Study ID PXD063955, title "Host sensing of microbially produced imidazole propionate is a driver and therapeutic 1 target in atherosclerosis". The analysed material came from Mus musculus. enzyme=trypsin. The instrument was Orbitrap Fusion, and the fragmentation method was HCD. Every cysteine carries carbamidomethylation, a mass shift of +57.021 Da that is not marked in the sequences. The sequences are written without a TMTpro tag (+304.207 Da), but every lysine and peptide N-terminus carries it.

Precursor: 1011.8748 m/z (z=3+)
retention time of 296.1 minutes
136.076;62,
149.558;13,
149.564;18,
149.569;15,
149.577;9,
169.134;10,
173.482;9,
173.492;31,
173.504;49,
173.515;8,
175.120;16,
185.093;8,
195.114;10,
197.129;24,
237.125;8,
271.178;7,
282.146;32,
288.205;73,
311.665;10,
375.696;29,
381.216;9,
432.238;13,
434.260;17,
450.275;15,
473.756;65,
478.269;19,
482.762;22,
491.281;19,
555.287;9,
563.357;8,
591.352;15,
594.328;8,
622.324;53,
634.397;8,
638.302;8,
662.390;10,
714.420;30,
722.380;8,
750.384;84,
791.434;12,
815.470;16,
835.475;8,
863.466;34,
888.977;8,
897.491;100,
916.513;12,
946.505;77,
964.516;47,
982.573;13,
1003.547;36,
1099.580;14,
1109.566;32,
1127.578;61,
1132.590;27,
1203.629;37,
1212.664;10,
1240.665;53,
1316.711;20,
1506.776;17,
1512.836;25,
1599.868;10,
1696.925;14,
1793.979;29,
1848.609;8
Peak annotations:
136.076	immonium Y
169.134	internal PV-CO
175.120	y1
185.093	internal PS
195.114	internal PP
197.129	internal PV
271.178	y2-NH3
282.146	internal PPS
288.205	y2
381.216	internal PSPV
434.260	b1
478.269	internal PPSPV
491.281	b2
591.352	internal PPSPVL
594.328	a3
622.324	b3
714.420	y6
750.384	b4
791.434	y15-H2O++
815.470	y7
835.475	a5
863.466	b5
888.977	y17-NH3++
897.491	y17++
916.513	y8
946.505	b6-H2O
964.516	b6
1003.547	y9
1099.580	a7
1109.566	b7-H2O
1127.578	b7
1132.590	y10
1203.629	y11
1212.664	a8
1240.665	b8
1316.711	y12
1512.836	y14
1599.868	y15
1696.925	y16
1793.979	y17
Call: EGMQLTYLPPSPVLAESTTPITDIR
Match confidence: 99%
Calculated monoisotopic mass: 3032.6065 Da
Error: -1.3 ppm
Share of listed intensity explained: 75%
Bonds covered: 20 of 24
Species: Mus musculus
Neutral mass: 3032.603 Da